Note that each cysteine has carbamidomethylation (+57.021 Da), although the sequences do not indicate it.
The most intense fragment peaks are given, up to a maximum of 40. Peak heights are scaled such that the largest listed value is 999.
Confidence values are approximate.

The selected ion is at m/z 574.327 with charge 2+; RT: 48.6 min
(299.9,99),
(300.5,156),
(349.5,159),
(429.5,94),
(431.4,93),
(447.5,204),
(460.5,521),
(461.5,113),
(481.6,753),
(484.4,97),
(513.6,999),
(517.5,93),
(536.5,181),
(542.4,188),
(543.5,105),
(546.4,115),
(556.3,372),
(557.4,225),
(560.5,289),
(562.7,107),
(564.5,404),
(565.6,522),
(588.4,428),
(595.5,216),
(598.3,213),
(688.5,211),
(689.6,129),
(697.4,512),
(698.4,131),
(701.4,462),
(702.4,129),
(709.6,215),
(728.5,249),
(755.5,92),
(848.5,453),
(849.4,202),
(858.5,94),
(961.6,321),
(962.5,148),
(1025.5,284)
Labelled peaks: 481.6 is y(8)++; 565.6 is precursor-H2O++; 460.5 is y(4); 701.4 is y(6); 848.5 is y(7); 588.4 is y(5); 961.6 is y(8); 560.5 is b(5); 728.5 is b(7)-NH3; 688.5 is b(6); 447.5 is b(4); 849.4 is y(7) M+1; 542.4 is b(5)-H2O; 300.5 is b(3); 962.5 is y(8) M+1; 702.4 is y(6) M+1; 461.5 is y(4) M+1; 429.5 is b(4)-H2O; 858.5 is b(8)
Top hit: SVLFIQGIDR - confident, 99%
Mods: none
Backbone bonds with an ion: 6 of 9
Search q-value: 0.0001
Observed mass: 1146.639 Da
Order not fixed by the main ion series: S1-V2, G7-I8, D9-R10

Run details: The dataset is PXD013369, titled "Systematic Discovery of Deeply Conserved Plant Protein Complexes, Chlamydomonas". The biological source of the sample is Chlamydomonas reinhardtii. The sample: run type: fraction series; material: whole cells; fraction: 50. The enzyme used for digestion was trypsin. The method of fragmentation was CID. Fragments were measured at unit resolution, so match them within 0.5 m/z.